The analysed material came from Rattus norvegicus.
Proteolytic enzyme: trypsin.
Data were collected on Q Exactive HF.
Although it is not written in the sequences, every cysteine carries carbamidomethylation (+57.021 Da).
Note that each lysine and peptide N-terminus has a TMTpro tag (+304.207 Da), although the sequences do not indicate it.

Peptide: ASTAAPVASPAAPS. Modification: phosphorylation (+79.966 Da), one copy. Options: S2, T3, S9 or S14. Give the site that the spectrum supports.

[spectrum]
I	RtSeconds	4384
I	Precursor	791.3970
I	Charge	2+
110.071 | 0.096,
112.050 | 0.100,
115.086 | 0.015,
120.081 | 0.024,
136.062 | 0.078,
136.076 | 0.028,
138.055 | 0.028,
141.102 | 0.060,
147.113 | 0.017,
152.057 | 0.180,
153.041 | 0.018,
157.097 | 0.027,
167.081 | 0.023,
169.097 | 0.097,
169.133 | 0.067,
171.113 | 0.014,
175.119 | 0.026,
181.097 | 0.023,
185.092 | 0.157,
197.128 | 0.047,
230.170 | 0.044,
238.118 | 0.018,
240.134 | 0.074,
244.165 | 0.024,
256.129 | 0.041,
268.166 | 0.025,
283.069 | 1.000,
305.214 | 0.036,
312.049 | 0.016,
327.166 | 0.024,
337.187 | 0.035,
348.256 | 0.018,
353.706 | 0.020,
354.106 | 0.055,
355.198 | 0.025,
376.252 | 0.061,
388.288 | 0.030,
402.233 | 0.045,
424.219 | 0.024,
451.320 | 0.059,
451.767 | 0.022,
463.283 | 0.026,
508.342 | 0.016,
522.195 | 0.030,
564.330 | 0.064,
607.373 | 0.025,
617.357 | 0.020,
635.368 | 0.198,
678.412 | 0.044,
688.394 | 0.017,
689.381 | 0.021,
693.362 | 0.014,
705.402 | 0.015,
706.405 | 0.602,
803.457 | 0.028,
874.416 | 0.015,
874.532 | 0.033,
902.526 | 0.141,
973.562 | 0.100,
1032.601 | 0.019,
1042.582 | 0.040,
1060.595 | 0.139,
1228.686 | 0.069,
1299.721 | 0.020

The signal assigned to y2 at 283.069, b9 at 1060.595 and b11 at 1228.686 is compatible with S14 and not with S9. y2 at 283.069, b4 at 635.368 and b5 at 706.405: consistent with S14, not with T3. Putting the modification on S14 matches y2 at 283.069, b4 at 635.368 and b5 at 706.405; putting it on S2 does not. The location is S14: ASTAAPVASPAAPS[Phospho].

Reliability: 99%
Annotation: 141.102 is internal-AP-CO, 169.097 is internal-AP, 169.133 is internal-PV-CO, 171.113 is internal-VA, 185.092 is y2-H3PO4, 197.128 is internal-PV, 240.134 is internal-AAP, 256.129 is y3-H3PO4, 268.166 is internal-APV, 283.069 is y2, 305.214 is cleaved tag, 327.166 is y4-H3PO4, 337.187 is internal-PAAP, 348.256 is a1, 354.106 is y3, 355.198 is internal-PVAS, 376.252 is b1, 424.219 is y5-H3PO4, 463.283 is b2, 522.195 is y5, 564.330 is b3, 607.373 is a4, 617.357 is b4-H2O, 635.368 is b4, 678.412 is a5, 688.394 is b5-H2O, 706.405 is b5, 803.457 is b6, 874.532 is a7, 902.526 is b7, 973.562 is b8, 1032.601 is a9, 1042.582 is b9-H2O, 1060.595 is b9, 1228.686 is b11, 1299.721 is b12